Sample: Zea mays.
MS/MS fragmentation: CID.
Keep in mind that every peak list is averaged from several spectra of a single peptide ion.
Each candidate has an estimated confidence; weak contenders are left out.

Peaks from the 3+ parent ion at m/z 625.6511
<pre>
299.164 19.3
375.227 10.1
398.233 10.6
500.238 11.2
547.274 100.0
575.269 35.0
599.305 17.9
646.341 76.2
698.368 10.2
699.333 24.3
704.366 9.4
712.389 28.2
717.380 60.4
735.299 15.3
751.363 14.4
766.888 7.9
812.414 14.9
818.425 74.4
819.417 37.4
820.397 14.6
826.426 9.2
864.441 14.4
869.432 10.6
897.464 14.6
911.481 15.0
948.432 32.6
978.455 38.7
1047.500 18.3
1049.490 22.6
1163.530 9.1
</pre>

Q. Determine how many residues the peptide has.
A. 18 residues.

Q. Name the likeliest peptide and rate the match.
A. AQVVSNINAC(cam)TAVGDTVR, confident, 99%

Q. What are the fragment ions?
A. b3 = 299.164 | y3 = 375.227 | b4 = 398.233 | y5 = 547.274 | b6 = 599.305 | y6 = 646.341 | b7 = 712.389 | y7 = 717.380 | y8 = 818.425 | y8 iso1 = 819.417 | b8 = 826.426 | b9 = 897.464 | y9 = 978.455 | y10 = 1049.490 | y11 = 1163.530

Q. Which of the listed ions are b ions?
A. b3, b4, b6, b7, b8 and b9.

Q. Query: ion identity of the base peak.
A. That peak, m/z 547.274, is y5: the last 5 residues (GDTVR), charge 1+.

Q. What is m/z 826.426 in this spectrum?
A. The peak at m/z 826.426 belongs to b8, i.e. the first 8 residues (AQVVSNIN), charge 1+.